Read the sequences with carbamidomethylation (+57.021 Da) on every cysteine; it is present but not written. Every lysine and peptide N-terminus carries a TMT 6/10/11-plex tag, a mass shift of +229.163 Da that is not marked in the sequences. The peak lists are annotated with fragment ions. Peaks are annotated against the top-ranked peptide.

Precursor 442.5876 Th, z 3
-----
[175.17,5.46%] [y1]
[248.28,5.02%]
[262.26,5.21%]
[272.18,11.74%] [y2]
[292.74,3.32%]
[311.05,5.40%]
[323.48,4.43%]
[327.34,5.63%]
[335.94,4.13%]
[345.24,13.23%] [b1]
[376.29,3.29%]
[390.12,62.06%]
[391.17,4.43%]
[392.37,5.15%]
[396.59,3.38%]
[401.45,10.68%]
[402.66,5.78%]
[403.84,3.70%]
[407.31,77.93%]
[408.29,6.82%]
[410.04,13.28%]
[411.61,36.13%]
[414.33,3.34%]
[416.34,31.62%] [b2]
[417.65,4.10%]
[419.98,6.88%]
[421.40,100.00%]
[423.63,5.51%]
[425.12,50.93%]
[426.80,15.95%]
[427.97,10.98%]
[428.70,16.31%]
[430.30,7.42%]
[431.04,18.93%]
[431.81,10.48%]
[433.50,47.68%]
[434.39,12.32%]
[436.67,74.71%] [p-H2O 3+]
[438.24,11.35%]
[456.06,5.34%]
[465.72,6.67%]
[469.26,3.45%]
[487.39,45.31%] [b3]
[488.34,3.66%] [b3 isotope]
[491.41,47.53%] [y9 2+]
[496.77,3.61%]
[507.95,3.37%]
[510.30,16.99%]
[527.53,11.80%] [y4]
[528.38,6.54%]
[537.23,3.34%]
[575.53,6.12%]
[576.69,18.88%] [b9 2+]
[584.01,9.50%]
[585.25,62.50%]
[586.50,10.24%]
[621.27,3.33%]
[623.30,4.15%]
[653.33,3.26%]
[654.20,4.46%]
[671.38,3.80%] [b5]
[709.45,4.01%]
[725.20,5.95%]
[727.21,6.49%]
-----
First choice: DAAPSQVRPR
Match probability: 0.99
Modified residues: only the fixed ones; Chemical formula: C53[13C]4H97N18[15N]O17; Calculated monoisotopic mass: 1324.7414 Da; Precursor error: -0.4 ppm; Explained intensity: 26%; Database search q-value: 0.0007; Organism: Mus musculus; Observed mass: 1324.741 Da; Order not shown by the fragments: P4-S5, V7-R8

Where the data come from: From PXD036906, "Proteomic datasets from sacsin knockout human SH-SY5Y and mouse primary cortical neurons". Source species: Mus musculus. Digestion was done with trypsin. Peptide fragmentation: CID. Fragments were measured at unit resolution, so match them within 0.5 m/z.